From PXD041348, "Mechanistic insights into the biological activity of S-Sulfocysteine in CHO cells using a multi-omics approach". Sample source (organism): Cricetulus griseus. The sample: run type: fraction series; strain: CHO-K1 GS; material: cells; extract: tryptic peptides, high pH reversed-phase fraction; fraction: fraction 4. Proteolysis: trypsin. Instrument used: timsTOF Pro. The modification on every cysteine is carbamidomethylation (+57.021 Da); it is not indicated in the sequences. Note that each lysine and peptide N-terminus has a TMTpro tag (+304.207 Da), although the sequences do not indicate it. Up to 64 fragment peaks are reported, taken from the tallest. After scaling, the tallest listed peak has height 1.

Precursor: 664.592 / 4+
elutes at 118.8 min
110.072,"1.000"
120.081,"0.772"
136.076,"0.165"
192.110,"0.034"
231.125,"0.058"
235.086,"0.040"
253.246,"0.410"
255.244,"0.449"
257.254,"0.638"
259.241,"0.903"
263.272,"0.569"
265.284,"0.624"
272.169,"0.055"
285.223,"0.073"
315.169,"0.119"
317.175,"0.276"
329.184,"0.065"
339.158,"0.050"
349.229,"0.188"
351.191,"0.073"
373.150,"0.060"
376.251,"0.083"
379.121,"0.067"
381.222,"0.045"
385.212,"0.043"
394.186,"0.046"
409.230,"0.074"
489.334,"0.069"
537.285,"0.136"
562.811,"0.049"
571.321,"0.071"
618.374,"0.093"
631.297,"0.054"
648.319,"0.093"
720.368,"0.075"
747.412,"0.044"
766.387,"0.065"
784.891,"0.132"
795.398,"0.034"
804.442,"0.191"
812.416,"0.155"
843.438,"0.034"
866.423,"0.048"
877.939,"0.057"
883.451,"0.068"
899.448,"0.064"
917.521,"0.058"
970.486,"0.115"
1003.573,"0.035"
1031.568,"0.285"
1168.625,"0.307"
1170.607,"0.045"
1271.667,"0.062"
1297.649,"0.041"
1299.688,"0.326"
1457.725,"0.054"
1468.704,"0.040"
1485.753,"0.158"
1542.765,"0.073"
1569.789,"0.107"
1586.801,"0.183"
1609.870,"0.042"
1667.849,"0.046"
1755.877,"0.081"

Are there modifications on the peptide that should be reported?
None.

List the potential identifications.
AIEEGINHMWTVSAFQQHPR
Reliability: confident, 99%

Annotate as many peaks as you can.
272.169 y2, 409.230 y3, 537.285 y4, 812.416 y6, 883.451 y7, 970.486 y8, 1170.607 y10, 376.251 b1, 489.334 b2, 618.374 b3, 747.412 b4, 804.442 b5, 917.521 b6, 1031.568 b7, 1168.625 b8, 1299.688 b9, 1485.753 b10, 1586.801 b11, 843.438 b12^2, 795.398 b18^3, 648.319 y5-17, 866.423 y7-17, 1468.704 b10-17, 1569.789 b11-17, 784.891 b11-18^2, 1667.849 b12-18, 1755.877 b13-17, 877.939 b13-18^2, 1003.573 a7, 1271.667 a9, 394.186 int. QQH, 110.072 immonium H, 120.081 immonium F

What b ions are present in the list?
b1, b2, b3, b4, b5, b6, b7, b8, b9, b10, b11, b12 and b18.